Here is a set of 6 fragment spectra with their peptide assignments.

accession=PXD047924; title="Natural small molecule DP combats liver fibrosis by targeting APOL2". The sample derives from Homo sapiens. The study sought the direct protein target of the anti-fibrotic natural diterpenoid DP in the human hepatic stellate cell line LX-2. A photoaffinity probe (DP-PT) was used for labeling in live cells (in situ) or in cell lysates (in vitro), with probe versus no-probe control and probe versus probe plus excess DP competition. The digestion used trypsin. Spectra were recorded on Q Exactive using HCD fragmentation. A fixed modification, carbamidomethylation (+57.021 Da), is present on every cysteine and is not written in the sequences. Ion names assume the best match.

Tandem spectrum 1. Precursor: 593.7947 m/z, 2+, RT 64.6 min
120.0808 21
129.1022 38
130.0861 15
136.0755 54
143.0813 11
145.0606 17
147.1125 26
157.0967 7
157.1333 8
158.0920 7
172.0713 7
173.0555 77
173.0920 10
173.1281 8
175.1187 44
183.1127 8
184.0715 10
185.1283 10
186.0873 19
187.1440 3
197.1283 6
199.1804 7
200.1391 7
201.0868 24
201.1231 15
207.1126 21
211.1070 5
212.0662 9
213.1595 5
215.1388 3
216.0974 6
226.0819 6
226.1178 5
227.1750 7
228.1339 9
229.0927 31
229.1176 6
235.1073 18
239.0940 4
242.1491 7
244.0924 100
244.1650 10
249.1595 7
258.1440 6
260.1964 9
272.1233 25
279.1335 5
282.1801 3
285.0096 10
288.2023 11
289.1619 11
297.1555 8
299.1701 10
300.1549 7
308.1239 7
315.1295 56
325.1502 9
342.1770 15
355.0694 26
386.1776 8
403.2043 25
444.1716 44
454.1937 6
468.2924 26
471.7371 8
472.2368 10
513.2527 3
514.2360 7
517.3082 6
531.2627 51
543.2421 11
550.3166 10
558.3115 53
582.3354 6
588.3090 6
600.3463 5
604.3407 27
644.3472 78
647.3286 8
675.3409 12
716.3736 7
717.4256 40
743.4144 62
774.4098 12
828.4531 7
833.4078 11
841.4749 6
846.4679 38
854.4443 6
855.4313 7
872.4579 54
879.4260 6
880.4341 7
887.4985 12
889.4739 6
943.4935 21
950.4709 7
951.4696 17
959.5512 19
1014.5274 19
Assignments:
y1+: 175.1187
y2+: 289.1619
y3+: 403.2043
y4+: 531.2627
y5+: 644.3472
y6+: 743.4144
y7+: 872.4579
y8+: 943.4935
y9+: 1014.5274
b1+: 173.0555
b2+: 244.0924
b3+: 315.1295
b4+: 444.1716
b5+: 543.2421
y1-NH3+: 158.0920
y3-NH3+: 386.1776
y4-H2O+: 513.2527
y4-NH3+: 514.2360
y7-H2O+: 854.4443
y7-NH3+: 855.4313
b2-H2O+: 226.0819
a1+: 145.0606
a2+: 216.0974
internal AA: 143.0813
internal AE-CO: 173.0920
internal AE: 201.0868
internal EV-CO: 201.1231
internal EV-H2O: 211.1070
internal VL: 213.1595
internal NN: 229.0927
internal EV: 229.1176
internal LQ: 242.1491
internal AAE: 272.1233
internal AEV: 300.1549
Best hit: [+43.0058]-EAAEVLQNNR [90%]
Precursor mass error: +0.9 ppm
Species: Homo sapiens
Order not fixed by the main ion series: none

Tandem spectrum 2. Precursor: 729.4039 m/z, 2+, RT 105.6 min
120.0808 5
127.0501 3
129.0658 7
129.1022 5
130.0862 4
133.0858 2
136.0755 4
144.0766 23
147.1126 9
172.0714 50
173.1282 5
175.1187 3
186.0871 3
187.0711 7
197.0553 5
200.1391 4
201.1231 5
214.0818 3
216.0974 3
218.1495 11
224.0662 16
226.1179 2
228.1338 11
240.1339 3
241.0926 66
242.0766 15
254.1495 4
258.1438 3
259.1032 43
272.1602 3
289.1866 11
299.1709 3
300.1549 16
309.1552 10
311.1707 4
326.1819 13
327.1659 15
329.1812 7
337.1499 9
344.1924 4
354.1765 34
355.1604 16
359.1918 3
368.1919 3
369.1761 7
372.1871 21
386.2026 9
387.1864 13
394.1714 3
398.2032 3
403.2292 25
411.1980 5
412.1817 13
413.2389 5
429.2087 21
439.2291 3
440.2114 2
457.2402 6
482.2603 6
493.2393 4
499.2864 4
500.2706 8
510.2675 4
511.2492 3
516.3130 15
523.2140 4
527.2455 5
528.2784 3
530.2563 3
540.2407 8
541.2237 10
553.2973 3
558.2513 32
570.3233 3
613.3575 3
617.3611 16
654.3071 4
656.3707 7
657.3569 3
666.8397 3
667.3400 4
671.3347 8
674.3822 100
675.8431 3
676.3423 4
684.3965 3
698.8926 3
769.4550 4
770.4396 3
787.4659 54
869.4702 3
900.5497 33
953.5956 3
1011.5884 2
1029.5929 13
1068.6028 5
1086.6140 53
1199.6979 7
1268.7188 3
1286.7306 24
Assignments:
y1+: 147.1126
y2+: 218.1495
y3+: 289.1866
y4+: 403.2292
y5+: 516.3130
y6+: 617.3611
y7+: 674.3822
y8+: 787.4659
y9+: 900.5497
y10+: 1029.5929
y11+: 1086.6140
y12+: 1199.6979
y13+: 1286.7306
b1+: 172.0714
b2+: 259.1032
b3+: 372.1871
b4+: 429.2087
b5+: 558.2513
b6+: 671.3347
y1-H2O+: 129.1022
y1-NH3+: 130.0862
y2-H2O+: 200.1391
y2-NH3+: 201.1231
y3-NH3+: 272.1602
y4-NH3+: 386.2026
y5-NH3+: 499.2864
y7-H2O+: 656.3707
y7-NH3+: 657.3569
y7-NH3++: 329.1812
y8-H2O+: 769.4550
y8-NH3+: 770.4396
y10-H2O+: 1011.5884
y11-H2O+: 1068.6028
y13-H2O+: 1268.7188
b2-H2O+: 241.0926
b2-NH3+: 242.0766
b3-H2O+: 354.1765
b3-NH3+: 355.1604
b4-H2O+: 411.1980
b4-NH3+: 412.1817
b5-H2O+: 540.2407
b5-NH3+: 541.2237
b6-NH3+: 654.3071
a1+: 144.0766
a3+: 344.1924
a5+: 530.2563
internal NA: 186.0871
internal GE: 187.0711
internal LN: 228.1338
internal SLG-H2O: 240.1339
internal SLG: 258.1438
internal LNA: 299.1709
internal LGE: 300.1549
internal SLGE: 387.1864
internal LGEL: 413.2389
Best hit: [+43.0058]-QSLGELIGTLNAAK [90%]
Precursor mass error: +3.2 ppm
Species: Homo sapiens
Order not fixed by the main ion series: none

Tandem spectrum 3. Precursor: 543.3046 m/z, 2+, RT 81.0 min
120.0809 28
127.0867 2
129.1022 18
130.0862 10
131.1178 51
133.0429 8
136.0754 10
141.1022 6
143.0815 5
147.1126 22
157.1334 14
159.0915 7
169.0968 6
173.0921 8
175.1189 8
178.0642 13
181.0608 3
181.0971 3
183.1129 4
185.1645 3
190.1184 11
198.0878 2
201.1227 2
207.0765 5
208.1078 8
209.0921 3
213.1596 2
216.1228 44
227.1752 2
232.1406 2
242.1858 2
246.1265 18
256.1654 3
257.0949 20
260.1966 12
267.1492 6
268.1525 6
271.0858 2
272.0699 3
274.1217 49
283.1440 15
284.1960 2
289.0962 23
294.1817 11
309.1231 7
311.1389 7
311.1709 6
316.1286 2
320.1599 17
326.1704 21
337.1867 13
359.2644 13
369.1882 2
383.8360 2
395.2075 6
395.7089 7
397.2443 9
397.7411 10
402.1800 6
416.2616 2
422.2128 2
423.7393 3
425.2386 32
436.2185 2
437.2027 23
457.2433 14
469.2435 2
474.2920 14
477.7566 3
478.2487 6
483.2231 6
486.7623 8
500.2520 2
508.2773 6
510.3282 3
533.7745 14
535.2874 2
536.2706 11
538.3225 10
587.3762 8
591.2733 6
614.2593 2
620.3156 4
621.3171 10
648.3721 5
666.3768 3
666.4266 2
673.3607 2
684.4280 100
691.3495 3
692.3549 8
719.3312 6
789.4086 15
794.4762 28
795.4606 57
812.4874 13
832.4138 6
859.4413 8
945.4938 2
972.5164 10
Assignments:
y1+: 147.1126
y2+: 260.1966
y3+: 359.2644
y4+: 474.2920
y5+: 587.3762
y6+: 684.4280
y7+: 812.4874
y8+: 972.5164
y8++: 486.7623
b2+: 274.1217
b3+: 402.1800
y1-H2O+: 129.1022
y1-NH3+: 130.0862
y2-H2O+: 242.1858
y7-H2O+: 794.4762
y7-NH3+: 795.4606
y7-H2O++: 397.7411
y8-H2O++: 477.7566
y8-NH3++: 478.2487
a2+: 246.1265
internal PLD: 326.1704
internal PLDV: 425.2386
internal PLDVL: 538.3225
imm. C(cam): 133.0429
Best hit: LCQPLDVLK [99%]
Precursor mass error: -0.4 ppm
Species: Homo sapiens
Order not fixed by the main ion series: none

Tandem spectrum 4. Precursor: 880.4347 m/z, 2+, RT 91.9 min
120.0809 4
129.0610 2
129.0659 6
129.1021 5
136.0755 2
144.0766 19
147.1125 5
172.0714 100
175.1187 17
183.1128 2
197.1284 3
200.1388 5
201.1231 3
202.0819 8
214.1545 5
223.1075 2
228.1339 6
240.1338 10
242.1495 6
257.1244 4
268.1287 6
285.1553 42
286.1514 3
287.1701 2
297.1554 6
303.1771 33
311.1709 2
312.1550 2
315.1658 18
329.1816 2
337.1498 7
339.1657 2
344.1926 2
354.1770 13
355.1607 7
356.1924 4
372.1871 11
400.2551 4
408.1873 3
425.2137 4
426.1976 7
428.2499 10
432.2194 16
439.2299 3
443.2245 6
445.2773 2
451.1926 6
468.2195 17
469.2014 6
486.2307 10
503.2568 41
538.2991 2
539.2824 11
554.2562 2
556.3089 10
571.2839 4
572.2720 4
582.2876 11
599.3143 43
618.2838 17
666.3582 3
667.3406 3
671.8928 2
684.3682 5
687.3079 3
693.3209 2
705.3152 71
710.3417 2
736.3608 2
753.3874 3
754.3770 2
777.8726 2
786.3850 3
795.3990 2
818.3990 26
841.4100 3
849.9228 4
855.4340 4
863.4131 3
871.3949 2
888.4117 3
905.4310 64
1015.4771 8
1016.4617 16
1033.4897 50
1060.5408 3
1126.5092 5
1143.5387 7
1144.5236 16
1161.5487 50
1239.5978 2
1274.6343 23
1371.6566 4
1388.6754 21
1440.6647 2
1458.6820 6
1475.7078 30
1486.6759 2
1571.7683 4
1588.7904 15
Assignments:
y1+: 175.1187
y2+: 303.1771
y3+: 432.2194
y4+: 503.2568
y5+: 618.2838
y6+: 705.3152
y7+: 818.3990
y8+: 905.4310
y9+: 1033.4897
y10+: 1161.5487
y11+: 1274.6343
y12+: 1388.6754
y13+: 1475.7078
y14+: 1588.7904
b1+: 172.0714
b2+: 285.1553
b3+: 372.1871
b4+: 486.2307
b5+: 599.3143
b7+: 855.4340
y2-NH3+: 286.1514
y6-H2O+: 687.3079
y8-NH3+: 888.4117
y9-H2O+: 1015.4771
y9-NH3+: 1016.4617
y10-H2O+: 1143.5387
y10-NH3+: 1144.5236
y10-H2O++: 572.2720
y12-NH3+: 1371.6566
y13-NH3+: 1458.6820
y14-NH3+: 1571.7683
y14-NH3++: 786.3850
b2-NH3+: 268.1287
b3-H2O+: 354.1770
b3-NH3+: 355.1607
b4-H2O+: 468.2195
b4-NH3+: 469.2014
b5-NH3+: 582.2876
b6-NH3+: 710.3417
b11-H2O+: 1239.5978
b13-NH3+: 1440.6647
a1+: 144.0766
a3+: 344.1926
internal IS-H2O: 183.1128
internal NL-CO: 200.1388
internal IS: 201.1231
internal SN: 202.0819
internal LQ-CO: 214.1545
internal NL: 228.1339
internal LQ: 242.1495
internal QQ: 257.1244
internal ISN-H2O: 297.1554
internal QSI-H2O: 311.1709
internal ISN: 315.1658
internal QSI: 329.1816
internal NLQ: 356.1924
internal ISNL: 428.2499
internal SNLQ: 443.2245
Best hit: [+43.0058]-QISNLQQSISDAEQR [90%]
Precursor mass error: +2.9 ppm
Species: Homo sapiens
Order not fixed by the main ion series: none

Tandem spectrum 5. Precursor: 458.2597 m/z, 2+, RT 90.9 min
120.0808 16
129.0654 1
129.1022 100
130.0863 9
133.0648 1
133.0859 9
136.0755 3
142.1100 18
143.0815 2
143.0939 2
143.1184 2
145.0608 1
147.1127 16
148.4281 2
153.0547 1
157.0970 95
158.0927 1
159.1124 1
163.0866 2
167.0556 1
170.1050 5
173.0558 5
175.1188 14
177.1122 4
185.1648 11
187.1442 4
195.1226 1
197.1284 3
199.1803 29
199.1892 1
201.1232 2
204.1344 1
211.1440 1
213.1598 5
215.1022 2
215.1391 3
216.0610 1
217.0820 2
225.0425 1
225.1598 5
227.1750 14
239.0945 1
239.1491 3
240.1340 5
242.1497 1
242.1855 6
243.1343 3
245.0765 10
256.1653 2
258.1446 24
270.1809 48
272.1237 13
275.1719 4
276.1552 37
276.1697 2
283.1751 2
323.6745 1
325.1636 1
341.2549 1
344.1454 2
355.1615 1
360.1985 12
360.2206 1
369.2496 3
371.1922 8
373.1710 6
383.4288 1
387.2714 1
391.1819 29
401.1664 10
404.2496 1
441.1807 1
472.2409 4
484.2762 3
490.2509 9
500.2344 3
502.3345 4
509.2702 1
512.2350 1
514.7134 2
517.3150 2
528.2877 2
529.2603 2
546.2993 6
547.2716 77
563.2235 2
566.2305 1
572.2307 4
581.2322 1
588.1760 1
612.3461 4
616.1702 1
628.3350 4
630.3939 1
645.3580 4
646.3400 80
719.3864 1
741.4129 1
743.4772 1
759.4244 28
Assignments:
y1+: 147.1127
y2+: 276.1552
y3+: 391.1819
y4+: 490.2509
y5+: 547.2716
y6+: 646.3400
y6++: 323.6745
y7+: 759.4244
b1+: 157.0970
b2+: 270.1809
b3+: 369.2496
y1-NH3+: 130.0863
y2-H2O+: 258.1446
y3-H2O+: 373.1710
y4-H2O+: 472.2409
y5-H2O+: 529.2603
y6-H2O+: 628.3350
y7-H2O+: 741.4129
a1+: 129.1022
a2+: 242.1855
a3+: 341.2549
internal LV-CO: 185.1648
internal LV: 213.1598
internal VD: 215.1022
internal DE-CO: 217.0820
internal DE: 245.0765
internal VGV: 256.1653
internal GVD: 272.1237
internal VDE: 344.1454
internal VGVD: 371.1922
internal GVDE: 401.1664
Best hit: [+43.0058]-LLVGVDEK [90%]
Precursor mass error: -2.7 ppm
Species: Homo sapiens
Order not fixed by the main ion series: none

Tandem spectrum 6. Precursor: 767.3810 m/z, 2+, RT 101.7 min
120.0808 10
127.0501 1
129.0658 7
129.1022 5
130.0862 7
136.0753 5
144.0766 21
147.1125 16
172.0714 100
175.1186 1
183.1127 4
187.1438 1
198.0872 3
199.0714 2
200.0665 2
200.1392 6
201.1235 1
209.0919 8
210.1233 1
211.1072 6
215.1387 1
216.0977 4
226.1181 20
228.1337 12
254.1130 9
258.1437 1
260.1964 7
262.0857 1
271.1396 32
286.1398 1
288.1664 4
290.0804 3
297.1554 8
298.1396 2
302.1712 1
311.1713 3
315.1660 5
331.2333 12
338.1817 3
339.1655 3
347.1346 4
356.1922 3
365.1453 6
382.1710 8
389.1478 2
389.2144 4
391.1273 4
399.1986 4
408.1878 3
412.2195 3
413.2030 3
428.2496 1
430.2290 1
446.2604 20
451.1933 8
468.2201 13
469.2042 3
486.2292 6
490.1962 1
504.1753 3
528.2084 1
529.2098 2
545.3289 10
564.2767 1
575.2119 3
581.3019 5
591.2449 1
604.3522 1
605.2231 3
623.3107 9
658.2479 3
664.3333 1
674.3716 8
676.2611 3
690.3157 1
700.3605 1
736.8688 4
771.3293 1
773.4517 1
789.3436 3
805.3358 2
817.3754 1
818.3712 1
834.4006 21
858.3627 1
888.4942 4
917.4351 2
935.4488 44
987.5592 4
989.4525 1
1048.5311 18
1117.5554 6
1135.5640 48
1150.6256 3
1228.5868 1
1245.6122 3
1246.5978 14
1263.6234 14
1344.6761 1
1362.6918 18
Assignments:
y1+: 147.1125
y2+: 260.1964
y3+: 331.2333
y4+: 446.2604
y5+: 545.3289
y6+: 674.3716
y7+: 834.4006
y8+: 935.4488
y9+: 1048.5311
y10+: 1135.5640
y11+: 1263.6234
y12+: 1362.6918
b1+: 172.0714
b2+: 271.1396
b3+: 399.1986
b4+: 486.2292
b6+: 700.3605
y1-H2O+: 129.1022
y1-NH3+: 130.0862
y4-H2O+: 428.2496
y7-NH3+: 817.3754
y8-H2O+: 917.4351
y10-H2O+: 1117.5554
y11-H2O+: 1245.6122
y11-NH3+: 1246.5978
y11-H2O++: 623.3107
y12-H2O+: 1344.6761
b2-NH3+: 254.1130
b3-NH3+: 382.1710
b4-NH3+: 469.2042
b5-H2O+: 581.3019
a1+: 144.0766
internal SL-H2O: 183.1127
internal LT-CO: 187.1438
internal QS-H2O: 198.0872
internal VQ-CO: 200.1392
internal SL: 201.1235
internal LT: 215.1387
internal QS: 216.0977
internal VQ: 228.1337
internal TC: 262.0857
internal VDA: 286.1398
internal CE: 290.0804
internal VQS-H2O: 297.1554
internal SLT: 302.1712
internal VQS: 315.1660
internal CEV: 389.1478
internal TCE: 391.1273
internal QSLT: 430.2290
internal TCEV: 490.1962
internal CEVD: 504.1753
Best hit: [+43.0058]-QVQSLTCEVDALK [90%]
Precursor mass error: -2.0 ppm
Species: Homo sapiens
Order not fixed by the main ion series: none